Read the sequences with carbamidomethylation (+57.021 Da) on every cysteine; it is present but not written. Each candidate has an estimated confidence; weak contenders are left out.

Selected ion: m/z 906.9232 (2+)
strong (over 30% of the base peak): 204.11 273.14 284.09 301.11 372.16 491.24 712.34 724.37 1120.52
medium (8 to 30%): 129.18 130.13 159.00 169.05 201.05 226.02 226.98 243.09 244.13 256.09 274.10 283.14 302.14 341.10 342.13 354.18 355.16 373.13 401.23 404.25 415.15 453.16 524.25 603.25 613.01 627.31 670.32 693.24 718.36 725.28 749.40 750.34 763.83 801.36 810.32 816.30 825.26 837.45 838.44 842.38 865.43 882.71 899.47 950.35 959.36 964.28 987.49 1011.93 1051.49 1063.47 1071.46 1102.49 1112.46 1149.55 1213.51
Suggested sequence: NWAFQDWM[Oxidation]NLSSLGK (prob. 99%)
Mods: oxidation on M8; Elemental formula: C82H117N21O24S; Theoretical neutral mass: 1811.8301 Da; Bonds covered: 8 of 14; Source protein: Chromosome segregation ATPase-like protein (Tery_1497, Q115P0); Protein's organism: Trichodesmium erythraeum
Labelled peaks: 204.11 is y2 | 404.25 is y4 | 491.24 is y5 | 718.36 is y7 | 865.43 is y8 | 1051.49 is y9 | 301.11 is b2 | 372.16 is b3 | 129.18 is y1-H2O | 1149.55 is y10-NH3 | 712.34 is y12-H2O²⁺ | 283.14 is b2-H2O | 284.09 is b2-NH3 | 354.18 is b3-H2O | 355.16 is b3-NH3 | 273.14 is a2 | 159.00 is Imm-W | 373.13 is b3+i

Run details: Organism of origin: Trichodesmium erythraeum IMS101. Trichodesmium erythraeum IMS101 was grown under replete, iron-limited, phosphorus-limited and Fe/P co-limited conditions. Cell lines had been selected under 380 or 750 ppm CO2 for about 7 years. The study compares label-free proteomes across nutrient and CO2 treatments with three biological replicates each. The protein sample was treated with trypsin for digestion. MS instrument: Orbitrap Fusion. Low-resolution MS/MS; allow 0.5 m/z on fragment masses.